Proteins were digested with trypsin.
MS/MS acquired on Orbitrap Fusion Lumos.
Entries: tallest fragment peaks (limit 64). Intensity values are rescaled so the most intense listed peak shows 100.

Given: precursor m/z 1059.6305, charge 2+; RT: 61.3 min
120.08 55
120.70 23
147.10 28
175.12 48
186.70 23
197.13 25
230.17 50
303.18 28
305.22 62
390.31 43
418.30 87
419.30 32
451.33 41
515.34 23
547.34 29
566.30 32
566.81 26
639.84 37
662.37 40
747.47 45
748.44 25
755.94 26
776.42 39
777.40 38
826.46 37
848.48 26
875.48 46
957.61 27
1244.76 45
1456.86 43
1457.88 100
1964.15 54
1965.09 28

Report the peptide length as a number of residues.
The peptide is 16 residues long.

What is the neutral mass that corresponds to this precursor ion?
The value is 2117.246 Da, the product of (m/z − 1.00728) and 2.

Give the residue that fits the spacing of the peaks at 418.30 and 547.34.
Difference 129.04, in line with glutamate (E) (residue mass 129.04).

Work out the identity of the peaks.
immonium F 120.08, y1 175.12, y3 303.18, cleaved tag 305.22, a1 390.31, b1 418.30, y5 515.34, b2 547.34, b3 662.37, b4 776.42, b5 875.48, y13 1456.86

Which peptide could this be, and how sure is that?
[TMTpro]-IEDNVQQFLVLLVAGR [0.90]

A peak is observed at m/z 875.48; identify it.
m/z 875.48 is identified as b5, representing the first 5 residues (IEDNV), charge 1+.

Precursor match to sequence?
Taking 1059.6157 as the calculated m/z, the error equals +13.9 ppm.

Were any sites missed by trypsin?
No missed cleavages.

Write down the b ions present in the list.
b1, b2, b3, b4 and b5.